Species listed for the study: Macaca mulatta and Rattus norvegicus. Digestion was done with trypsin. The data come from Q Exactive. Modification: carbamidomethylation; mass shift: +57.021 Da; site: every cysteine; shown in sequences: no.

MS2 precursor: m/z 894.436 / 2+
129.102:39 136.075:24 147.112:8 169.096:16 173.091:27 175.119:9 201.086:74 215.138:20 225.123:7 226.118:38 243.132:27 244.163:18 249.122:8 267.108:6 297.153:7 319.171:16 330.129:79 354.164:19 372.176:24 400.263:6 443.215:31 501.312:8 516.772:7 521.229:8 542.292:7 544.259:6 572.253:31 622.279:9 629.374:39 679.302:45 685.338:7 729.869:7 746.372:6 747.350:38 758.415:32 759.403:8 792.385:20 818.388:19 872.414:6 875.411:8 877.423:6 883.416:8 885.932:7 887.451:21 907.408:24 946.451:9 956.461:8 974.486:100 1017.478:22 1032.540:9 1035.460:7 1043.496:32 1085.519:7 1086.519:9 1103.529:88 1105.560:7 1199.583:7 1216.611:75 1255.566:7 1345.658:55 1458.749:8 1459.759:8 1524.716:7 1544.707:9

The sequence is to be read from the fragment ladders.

A precursor at m/z 894.436 with charge 2+ means a neutral mass of 1786.857 Da.

The y ions, taken from the C-terminus, build up from water plus a proton (19.018):
y1 147.112: +128.094 = K
y2 244.163: +97.051 = P
y3 400.263: +156.100 = R
y4 501.312: +101.049 = T
y? 629.374: +128.062 = a gap that may be Q, or A + G (this step gives no order)
y? 758.415: +129.041 = E
y? 887.451: +129.036 = E
y? 974.486: +87.035 = S
y? 1103.529: +129.043 = E
y? 1216.611: +113.082 = L/I
y? 1345.658: +129.047 = E
y? 1458.749: +113.091 = L/I
Step from the last y ion to MH+: 329.12 = a gap (residues unknown)

From the N-terminus, the b series, with one proton (1.007) as its origin:
b2 201.086: +200.079 = a gap that may be A + E (this step gives no order)
b3 330.129: +129.043 = E
b4 443.215: +113.086 = L/I
b5 572.253: +129.038 = E
b6 685.338: +113.085 = L/I
b? 1544.707: +859.369 = a gap (residues unknown)
From the final b ion to the full peptide (MH+, water subtracted): 225.15 = a gap that may be K + P (this step gives no order)

Sequence with mass gaps: (200.079 Da)ELELESEE(128.062 Da)TRPK. L is written for L/I.

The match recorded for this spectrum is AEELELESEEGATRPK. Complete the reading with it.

The gap of 200.079 is AE, calculated 200.080.
The gap of 128.062 is GA, calculated 128.059.
The peptide's calculated mass is 1786.858 Da.

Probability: 99%
Matched peaks:
y9	974.486
y10	1103.529
b3	330.129
y11	1216.611
b2	201.086
y12	1345.658
y1-H2O	129.102
y6	629.374
y7	758.415
b4	443.215
b5	572.253
int(EL)	243.132
a2	173.091
int(EEL)	372.176
y8	887.451
int(EL-CO)	215.138
int(EEL-H2O)	354.164
y2	244.163
b14	1544.707
y10-NH3	1086.519
y9-H2O	956.461
y1	147.112
b8-H2O	883.416
y4	501.312
y13 13C	1459.759
y13	1458.749
y11-NH3	1199.583
y10-H2O	1085.519
b6	685.338
y13++	729.869
int(EL-H2O)	225.123
precursor-NH3++	885.932
y3	400.263
a5	544.259